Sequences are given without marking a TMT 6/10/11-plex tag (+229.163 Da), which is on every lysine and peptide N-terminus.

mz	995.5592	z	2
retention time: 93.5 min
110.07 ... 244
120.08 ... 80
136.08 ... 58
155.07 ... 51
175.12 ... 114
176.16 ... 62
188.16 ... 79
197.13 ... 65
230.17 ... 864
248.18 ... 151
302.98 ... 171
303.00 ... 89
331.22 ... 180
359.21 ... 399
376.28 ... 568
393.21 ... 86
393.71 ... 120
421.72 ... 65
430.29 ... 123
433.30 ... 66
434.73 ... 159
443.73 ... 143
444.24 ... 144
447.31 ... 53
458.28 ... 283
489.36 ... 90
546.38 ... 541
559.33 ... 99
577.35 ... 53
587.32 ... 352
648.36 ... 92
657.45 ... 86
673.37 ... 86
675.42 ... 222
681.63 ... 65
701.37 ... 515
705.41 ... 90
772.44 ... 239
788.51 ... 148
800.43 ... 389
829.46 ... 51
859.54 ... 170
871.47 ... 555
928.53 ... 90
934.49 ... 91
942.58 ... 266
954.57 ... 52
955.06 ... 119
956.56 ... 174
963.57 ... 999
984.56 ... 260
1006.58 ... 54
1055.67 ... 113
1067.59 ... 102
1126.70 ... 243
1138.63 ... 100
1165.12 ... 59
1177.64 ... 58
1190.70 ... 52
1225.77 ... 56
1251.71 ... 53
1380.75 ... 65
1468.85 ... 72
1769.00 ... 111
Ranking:
#1 EVENVAIM(+15.99)ALEGLK (0.99)
Modifications: oxidation on M8; Chemical formula: C82[13C]8H154N18[15N]2O27S; Monoisotopic mass: 1989.1222 Da; Precursor mass error: -9.2 ppm; Protein's organism: Equus caballus; Precursor neutral mass: 1989.104 Da; Residues whose order the peaks leave open: none
Fragment ions: 963.57 (precursor-CH4SO^2+), 230.17 (cleaved tag), 376.28 (y1), 871.47 (b6), 546.38 (y3), 701.37 (b4), 359.21 (b1), 800.43 (b5), 587.32 (b3), 458.28 (b2), 942.58 (y7-CH4SO), 984.56 (b7), 1126.70 (y9-CH4SO), 772.44 (a5), 675.42 (y4), 331.22 (a1), 956.56 (a7), 859.54 (y6), 788.51 (y5), 430.29 (a2), 1055.67 (y8-CH4SO), 1067.59 (b8-CH4SO), 1138.63 (b9-CH4SO), 559.33 (a3), 489.36 (y2), 673.37 (a4), 1468.85 (y12-CH4SO), 1380.75 (b11-CH4SO), 1225.77 (y10-CH4SO), 1006.58 (y7), 1251.71 (b10-CH4SO), 1190.70 (y9)

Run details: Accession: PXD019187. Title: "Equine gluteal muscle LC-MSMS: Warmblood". Source organism: Equus caballus. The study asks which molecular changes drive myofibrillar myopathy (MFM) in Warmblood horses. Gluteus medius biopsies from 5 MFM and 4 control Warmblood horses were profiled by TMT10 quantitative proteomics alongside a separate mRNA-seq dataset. Experimental condition: strain: Warmblood; material: gluteus medius muscle; mixed groups: myofibrillar myopathy and control horses in one TMT10 set; extract: RIPA buffer protein extract, tryptic peptides. The digest was prepared with trypsin. Instrument used: Q Exactive HF.